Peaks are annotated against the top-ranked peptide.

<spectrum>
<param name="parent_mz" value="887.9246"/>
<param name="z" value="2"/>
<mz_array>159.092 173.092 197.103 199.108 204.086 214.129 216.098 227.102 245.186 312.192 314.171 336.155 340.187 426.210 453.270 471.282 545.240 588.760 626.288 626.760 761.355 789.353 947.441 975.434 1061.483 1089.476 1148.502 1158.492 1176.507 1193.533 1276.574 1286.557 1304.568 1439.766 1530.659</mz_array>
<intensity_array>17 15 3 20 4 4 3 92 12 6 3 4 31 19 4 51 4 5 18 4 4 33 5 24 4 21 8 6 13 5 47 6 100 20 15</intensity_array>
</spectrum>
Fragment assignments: {"1304.57": "b11", "227.10": "internal PE", "471.28": "y4", "1276.57": "a11", "789.35": "b7", "340.19": "internal PEI", "975.43": "b8", "1089.48": "b9", "199.11": "internal PE-CO", "426.21": "b4", "626.29": "b6", "159.09": "imm. W", "1530.66": "b13", "1176.51": "b10", "245.19": "y2", "1286.56": "b11-H2O", "1158.49": "b10-H2O", "947.44": "a8", "588.76": "b10++", "761.36": "a7", "1061.48": "a9", "545.24": "b9++", "453.27": "y4-H2O", "214.13": "b2", "216.10": "internal SQ", "197.10": "b2-NH3"}
Possible peptides:
* GRPDAEYWNSQPEIL | firm, 99%
Theoretical neutral mass: 1773.8322 Da | Precursor mass error: +1.4 ppm | Explained intensity: 89% | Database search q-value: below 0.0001 | Measured neutral mass: 1773.835 Da

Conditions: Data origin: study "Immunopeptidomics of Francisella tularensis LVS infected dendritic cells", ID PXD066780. Protease: none. The peptides were measured on Q Exactive.